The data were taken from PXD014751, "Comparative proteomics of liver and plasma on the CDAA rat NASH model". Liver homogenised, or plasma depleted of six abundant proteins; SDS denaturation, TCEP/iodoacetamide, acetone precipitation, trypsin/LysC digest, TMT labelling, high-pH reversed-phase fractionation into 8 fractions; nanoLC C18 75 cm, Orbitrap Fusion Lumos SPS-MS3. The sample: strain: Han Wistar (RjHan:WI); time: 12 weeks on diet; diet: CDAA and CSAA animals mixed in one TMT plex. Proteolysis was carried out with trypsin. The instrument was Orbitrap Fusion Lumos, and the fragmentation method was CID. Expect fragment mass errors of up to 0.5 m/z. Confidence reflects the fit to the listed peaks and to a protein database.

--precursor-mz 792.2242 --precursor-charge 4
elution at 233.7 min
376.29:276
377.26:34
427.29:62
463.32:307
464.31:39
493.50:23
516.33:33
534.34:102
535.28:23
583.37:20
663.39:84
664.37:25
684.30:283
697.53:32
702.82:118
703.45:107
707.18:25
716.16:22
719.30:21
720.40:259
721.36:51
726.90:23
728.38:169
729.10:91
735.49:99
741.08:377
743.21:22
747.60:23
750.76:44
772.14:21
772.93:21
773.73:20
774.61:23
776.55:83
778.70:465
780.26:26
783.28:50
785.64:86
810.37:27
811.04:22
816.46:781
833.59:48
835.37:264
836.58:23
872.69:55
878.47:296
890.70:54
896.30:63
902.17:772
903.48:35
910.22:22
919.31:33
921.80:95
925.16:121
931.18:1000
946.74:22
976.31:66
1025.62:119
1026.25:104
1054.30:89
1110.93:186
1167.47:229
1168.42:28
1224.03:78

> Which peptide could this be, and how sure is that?
[TMT6plex]-ELTGLGNALK[TMT6plex]NPLGNVGLLIGEASK[TMT6plex] [firm]

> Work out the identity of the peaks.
{"376.29": "y1", "377.26": "y1 13C", "463.32": "y2", "464.31": "y2 13C", "516.33": "y3-18", "534.34": "y3", "535.28": "y3 13C", "663.39": "y4", "664.37": "y4 13C", "703.45": "y5-17", "720.40": "y5", "721.36": "y5 13C", "728.38": "b10^2+", "750.76": "y13^2+", "785.64": "b11^2+", "833.59": "y6", "890.70": "b13^2+", "919.31": "b14^2+", "946.74": "y7", "976.31": "b15^2+", "1025.62": "b16^2+ or y16-18^2+", "1054.30": "b17^2+", "1110.93": "b18^2+", "1167.47": "b19^2+", "1224.03": "b20^2+"}

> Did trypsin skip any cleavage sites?
1, after K10.

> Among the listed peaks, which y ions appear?
y1, y2, y3, y4, y5, y6, y7 and y13.